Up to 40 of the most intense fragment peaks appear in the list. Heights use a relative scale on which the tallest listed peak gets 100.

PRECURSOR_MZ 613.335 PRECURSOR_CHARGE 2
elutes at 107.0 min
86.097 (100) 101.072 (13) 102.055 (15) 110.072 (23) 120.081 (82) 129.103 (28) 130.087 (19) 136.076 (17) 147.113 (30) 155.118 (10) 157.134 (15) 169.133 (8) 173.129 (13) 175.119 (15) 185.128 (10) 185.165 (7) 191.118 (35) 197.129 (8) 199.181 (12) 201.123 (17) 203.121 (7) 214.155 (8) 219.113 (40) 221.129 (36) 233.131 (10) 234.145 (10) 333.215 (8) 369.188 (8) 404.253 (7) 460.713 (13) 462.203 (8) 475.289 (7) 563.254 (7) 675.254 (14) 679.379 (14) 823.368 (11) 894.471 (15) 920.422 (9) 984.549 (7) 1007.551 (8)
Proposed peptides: {"FALSQGFAASVK": "99%"}
Modified residues: none | Elemental formula: C57H88N14O16 | Calculated monoisotopic mass: 1224.6503 Da | Explained intensity: 64% | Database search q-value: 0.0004 | Protein match: DUF155 domain-containing protein (CELE_ZK1010.2, G5EEZ0) | Residues: 207-218
Labelled peaks:
- 147.113: y1
- 333.215: y3
- 404.253: y4
- 475.289: y5
- 679.379: y7
- 894.471: y9
- 1007.551: y10
- 219.113: b2
- 129.103: y1-H2O
- 130.087: y1-NH3
- 191.118: a2
- 157.134: internal AL-CO
- 173.129: internal LS-CO
- 185.128: internal AL
- 201.123: internal LS
- 86.097: Imm-L/I
- 101.072: Imm-Q
- 120.081: Imm-F

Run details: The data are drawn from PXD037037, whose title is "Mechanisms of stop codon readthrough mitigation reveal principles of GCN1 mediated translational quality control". Species listed for the study: Caenorhabditis elegans and Homo sapiens. Protease used: trypsin. MS instrument: Q Exactive HF | fragmentation: HCD.